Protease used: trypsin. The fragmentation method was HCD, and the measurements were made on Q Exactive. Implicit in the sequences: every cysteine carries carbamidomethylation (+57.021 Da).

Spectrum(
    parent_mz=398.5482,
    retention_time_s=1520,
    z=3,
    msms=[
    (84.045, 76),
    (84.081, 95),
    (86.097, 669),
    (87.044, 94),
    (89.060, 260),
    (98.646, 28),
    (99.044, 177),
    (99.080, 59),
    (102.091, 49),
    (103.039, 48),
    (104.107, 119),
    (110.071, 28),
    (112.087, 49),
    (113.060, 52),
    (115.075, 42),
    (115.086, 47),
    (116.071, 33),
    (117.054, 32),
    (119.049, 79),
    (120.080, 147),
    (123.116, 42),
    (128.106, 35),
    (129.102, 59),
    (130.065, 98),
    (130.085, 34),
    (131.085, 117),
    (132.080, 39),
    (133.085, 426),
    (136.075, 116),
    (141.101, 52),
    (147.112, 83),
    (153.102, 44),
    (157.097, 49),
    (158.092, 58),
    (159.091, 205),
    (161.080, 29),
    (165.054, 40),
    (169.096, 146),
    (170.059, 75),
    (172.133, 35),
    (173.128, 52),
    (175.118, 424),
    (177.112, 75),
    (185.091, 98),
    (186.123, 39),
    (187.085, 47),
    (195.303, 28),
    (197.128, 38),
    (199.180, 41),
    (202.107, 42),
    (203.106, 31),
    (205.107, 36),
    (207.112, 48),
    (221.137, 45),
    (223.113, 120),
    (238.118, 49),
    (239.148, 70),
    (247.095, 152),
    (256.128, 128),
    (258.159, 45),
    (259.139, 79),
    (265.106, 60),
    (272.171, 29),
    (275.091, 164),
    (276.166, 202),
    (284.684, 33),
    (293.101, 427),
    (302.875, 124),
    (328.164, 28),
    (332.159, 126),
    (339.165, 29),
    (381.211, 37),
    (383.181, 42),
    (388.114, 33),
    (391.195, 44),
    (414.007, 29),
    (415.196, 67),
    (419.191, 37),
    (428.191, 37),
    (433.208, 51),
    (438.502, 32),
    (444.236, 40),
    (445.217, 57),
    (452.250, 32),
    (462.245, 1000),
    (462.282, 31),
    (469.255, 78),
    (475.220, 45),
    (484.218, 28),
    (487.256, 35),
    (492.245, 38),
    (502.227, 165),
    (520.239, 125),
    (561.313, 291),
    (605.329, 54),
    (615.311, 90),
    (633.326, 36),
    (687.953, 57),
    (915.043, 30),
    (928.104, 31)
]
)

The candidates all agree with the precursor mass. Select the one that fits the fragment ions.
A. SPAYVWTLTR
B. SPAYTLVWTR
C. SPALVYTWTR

B; SPAYTLVWTR. The number of matched b and y ions is 5 for A, 9 for B and 5 for C.

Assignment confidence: 99%
Peak labels: L/I immonium at 86.097, R-NH3 immonium at 112.087, Y immonium at 136.075, int PA-CO at 141.101, a_2 at 157.097, y_1-NH3 at 158.092, W immonium at 159.091, int PA at 169.096, y_1 at 175.118, b_2 at 185.091, y_3-NH3^2+ at 223.113, b_3-H2O at 238.118, b_3 at 256.128, y_2-NH3 at 259.139, y_2 at 276.166, int PAY at 332.159, a_4 at 391.195, b_4 at 419.191, int PAYT at 433.208, y_3-H2O at 444.236, y_3-NH3 at 445.217, y_3 at 462.245, a_5 at 492.245, b_5-H2O at 502.227, b_5 at 520.239, y_4 at 561.313, a_6 at 605.329, b_6-H2O at 615.311, b_6 at 633.326